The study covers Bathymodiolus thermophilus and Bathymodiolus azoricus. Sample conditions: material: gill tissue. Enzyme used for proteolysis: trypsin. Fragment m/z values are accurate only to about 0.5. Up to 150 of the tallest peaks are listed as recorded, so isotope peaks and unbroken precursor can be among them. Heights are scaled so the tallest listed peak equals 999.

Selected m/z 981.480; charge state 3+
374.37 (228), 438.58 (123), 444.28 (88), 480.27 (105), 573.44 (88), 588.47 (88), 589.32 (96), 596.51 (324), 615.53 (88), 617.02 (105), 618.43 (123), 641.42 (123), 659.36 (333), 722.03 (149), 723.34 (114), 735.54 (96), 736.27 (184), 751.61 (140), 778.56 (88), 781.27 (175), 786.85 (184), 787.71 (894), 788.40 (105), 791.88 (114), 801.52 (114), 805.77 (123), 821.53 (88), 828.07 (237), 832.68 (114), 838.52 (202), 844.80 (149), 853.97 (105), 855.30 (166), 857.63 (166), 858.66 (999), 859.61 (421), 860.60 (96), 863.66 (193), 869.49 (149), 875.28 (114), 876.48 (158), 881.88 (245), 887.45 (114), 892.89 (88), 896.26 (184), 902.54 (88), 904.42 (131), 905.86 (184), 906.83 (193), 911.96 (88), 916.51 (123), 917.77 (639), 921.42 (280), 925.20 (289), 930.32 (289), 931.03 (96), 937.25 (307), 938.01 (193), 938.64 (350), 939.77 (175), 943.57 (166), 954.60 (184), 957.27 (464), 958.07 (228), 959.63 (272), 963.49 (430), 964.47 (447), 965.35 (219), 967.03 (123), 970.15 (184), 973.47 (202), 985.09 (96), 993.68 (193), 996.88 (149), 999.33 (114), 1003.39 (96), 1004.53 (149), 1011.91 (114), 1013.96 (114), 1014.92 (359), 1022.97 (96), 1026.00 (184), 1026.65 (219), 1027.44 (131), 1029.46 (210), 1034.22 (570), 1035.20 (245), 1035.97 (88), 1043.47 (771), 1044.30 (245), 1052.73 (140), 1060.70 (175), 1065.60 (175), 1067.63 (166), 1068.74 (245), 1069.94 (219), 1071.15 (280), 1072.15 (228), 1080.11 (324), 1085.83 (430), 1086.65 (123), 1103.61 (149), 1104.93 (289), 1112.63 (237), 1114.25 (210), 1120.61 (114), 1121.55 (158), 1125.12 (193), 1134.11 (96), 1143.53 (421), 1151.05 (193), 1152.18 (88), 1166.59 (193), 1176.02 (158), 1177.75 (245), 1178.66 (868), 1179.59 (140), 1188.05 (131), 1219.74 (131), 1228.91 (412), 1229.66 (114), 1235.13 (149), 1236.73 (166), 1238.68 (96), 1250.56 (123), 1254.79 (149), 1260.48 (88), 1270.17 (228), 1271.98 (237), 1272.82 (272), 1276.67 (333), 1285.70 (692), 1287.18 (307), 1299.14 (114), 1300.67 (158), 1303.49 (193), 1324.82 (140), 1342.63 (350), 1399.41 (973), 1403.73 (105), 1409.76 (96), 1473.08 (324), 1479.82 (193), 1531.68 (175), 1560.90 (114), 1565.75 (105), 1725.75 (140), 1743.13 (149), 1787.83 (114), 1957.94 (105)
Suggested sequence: SGNMSNM(ox)SELKEFTVDAQVAQATINLK (80%) or SGNM(ox)SNMSELKEFTVDAQVAQATINLK (15%)
Localization is not certain.
Marked peaks for the leading candidate:
m/z 374.37: y3
m/z 588.47: y5
m/z 659.36: y6
m/z 787.71: y7
m/z 858.66: y8
m/z 859.61: y8 M+1
m/z 938.64: y17^2
m/z 954.60: b9
m/z 993.68: b18^2
m/z 1034.22: b19-H2O^2
m/z 1067.63: b10
m/z 1068.74: y10-NH3
m/z 1085.83: y10
m/z 1086.65: y10 M+1
m/z 1228.91: b23^2
m/z 1271.98: y12
m/z 1324.82: b12